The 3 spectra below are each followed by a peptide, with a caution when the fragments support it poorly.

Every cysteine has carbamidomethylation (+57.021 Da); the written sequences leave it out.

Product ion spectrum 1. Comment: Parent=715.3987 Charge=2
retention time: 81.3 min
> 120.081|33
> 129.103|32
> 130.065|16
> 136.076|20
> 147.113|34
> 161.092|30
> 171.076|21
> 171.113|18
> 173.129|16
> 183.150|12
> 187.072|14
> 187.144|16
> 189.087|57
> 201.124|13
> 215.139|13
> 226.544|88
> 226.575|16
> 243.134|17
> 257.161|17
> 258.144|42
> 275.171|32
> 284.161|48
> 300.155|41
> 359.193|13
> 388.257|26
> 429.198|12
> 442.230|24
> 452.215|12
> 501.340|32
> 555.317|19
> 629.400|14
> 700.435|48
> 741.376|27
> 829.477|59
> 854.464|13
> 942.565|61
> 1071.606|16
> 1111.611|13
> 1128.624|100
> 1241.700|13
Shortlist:
- STIGELEAQLIQK (confidence 99%)
Calculated mass: 1428.7824 Da | Precursor error: +0.3 ppm | Observed mass: 1428.783 Da
Ions assigned:
y(1)-H2O: 129.10
y(1): 147.11
a(2): 161.09
b(2)-H2O: 171.08
int. IG: 171.11
int. GE: 187.07
int. TI-CO: 187.14
b(2): 189.09
int. TI: 215.14
int. EL: 243.13
y(2)-H2O: 257.16
y(2)-NH3: 258.14
y(2): 275.17
b(3)-H2O: 284.16
int. IGE: 300.16
b(4): 359.19
y(3): 388.26
int. GELE: 429.20
int. LEAQ: 442.23
y(4): 501.34
y(5): 629.40
y(6): 700.44
y(7): 829.48
y(8): 942.57
y(9): 1071.61
y(10)-NH3: 1111.61
y(10): 1128.62
y(11): 1241.70

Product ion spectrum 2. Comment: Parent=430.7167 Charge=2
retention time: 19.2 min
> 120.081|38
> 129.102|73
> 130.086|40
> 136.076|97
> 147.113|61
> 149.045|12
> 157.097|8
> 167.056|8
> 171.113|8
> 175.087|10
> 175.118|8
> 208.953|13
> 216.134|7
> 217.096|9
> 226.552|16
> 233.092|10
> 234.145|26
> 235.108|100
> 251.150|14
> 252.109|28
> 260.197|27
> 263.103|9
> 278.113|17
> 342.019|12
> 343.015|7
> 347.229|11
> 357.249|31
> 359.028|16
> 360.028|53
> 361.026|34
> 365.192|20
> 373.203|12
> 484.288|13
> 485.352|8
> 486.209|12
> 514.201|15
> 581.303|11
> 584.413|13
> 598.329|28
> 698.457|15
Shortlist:
- DFNHLSK (confidence 80%)
- DFNHISK (confidence 15%)
Leucine and isoleucine cannot be told apart here.
Observed mass: 859.419 Da
Ions assigned for the leading candidate:
immonium F: 120.08
y(1)-H2O: 129.10
y(1)-NH3: 130.09
y(1): 147.11
y(2)-H2O: 216.13
y(2): 234.15
a(2): 235.11
b(2): 263.10
y(3): 347.23
int. NHL: 365.19
y(6)^2: 373.20
y(4): 484.29
a(4): 486.21
b(4): 514.20
y(5)-NH3: 581.30
y(5): 598.33

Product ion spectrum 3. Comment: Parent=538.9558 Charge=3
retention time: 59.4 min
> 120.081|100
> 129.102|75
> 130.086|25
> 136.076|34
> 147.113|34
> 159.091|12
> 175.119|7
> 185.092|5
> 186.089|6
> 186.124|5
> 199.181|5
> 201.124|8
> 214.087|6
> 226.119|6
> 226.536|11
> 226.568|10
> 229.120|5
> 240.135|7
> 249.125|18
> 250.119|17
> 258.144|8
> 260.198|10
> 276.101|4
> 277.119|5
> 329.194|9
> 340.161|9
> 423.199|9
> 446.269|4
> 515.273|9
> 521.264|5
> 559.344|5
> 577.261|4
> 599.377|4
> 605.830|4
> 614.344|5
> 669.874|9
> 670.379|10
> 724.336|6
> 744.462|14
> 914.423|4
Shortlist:
- FEKGDFFGKDALLK (confidence 99%)
Calculated mass: 1613.8453 Da | Precursor error: +0.1 ppm | Observed mass: 1613.846 Da
Ions assigned:
immonium F: 120.08
y(1)-H2O: 129.10
y(1)-NH3: 130.09
y(1): 147.11
int. KG: 186.12
int. EK-H2O: 240.14
a(2): 249.13
int. EK: 258.14
y(2): 260.20
b(2): 277.12
y(8)^2: 446.27
y(5): 559.34
b(5): 577.26
y(11)^2: 605.83
y(12)^2: 669.87
y(12)^2 iso1: 670.38
b(6): 724.34
y(7): 744.46

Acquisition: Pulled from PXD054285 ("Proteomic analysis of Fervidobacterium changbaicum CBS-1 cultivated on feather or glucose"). This one is from Fervidobacterium changbaicum. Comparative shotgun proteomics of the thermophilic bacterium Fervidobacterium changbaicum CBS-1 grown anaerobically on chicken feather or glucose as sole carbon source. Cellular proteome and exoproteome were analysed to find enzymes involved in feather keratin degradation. Sample details: strain: CBS-1; genome: CP026721. The proteins were cleaved with trypsin. The instrument was Orbitrap Exploris 480.